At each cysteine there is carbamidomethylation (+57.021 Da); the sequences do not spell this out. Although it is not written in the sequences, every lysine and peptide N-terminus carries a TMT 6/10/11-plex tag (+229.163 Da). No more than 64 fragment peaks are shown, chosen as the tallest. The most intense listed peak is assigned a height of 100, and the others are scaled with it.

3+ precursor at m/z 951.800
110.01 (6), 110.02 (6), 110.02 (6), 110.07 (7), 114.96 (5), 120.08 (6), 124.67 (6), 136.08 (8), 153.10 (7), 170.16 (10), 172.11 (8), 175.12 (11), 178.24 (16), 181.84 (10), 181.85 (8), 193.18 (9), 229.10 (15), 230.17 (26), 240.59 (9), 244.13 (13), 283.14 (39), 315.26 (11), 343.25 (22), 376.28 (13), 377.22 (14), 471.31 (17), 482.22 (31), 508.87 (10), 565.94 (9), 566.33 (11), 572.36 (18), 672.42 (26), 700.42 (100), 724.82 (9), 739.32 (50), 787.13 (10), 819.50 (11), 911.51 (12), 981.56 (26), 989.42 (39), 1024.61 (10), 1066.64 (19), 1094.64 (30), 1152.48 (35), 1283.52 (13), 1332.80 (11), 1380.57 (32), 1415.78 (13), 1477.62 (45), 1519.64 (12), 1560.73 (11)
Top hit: LQTQPPSLPGQPPMYSGTFDCFR
Posterior probability: 99%
Intensity explained: 69% | Cleavages seen: 13 of 22 | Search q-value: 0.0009 | From protein: Solute carrier family 25 member 20 (SLC25A20, A0ABI8AT07) | Position in protein: 38-60 | Order not shown by the fragments: P5-S7, P9-Q11, S16-D20, C21-F22
Annotated peaks:
120.08  imm F
136.08  imm Y
175.12  y1
229.10  internal PM
230.17  cleaved tag
283.14  internal PGQ
315.26  a1
343.25  b1
471.31  b2
482.22  y3
572.36  b3
672.42  a4
700.42  b4
739.32  y12^2
981.56  b7
989.42  y8
1066.64  a8
1094.64  b8
1152.48  y9
1283.52  y10
1380.57  y11
1477.62  y12

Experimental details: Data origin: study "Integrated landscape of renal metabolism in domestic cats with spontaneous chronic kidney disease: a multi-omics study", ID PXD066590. This sample is of Felis catus origin. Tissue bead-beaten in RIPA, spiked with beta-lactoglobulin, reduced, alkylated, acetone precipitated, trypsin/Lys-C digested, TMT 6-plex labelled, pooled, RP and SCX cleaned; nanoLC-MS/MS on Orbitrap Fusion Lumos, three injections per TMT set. The proteins had been digested by trypsin. What were the spectra measured on? Orbitrap Fusion Lumos.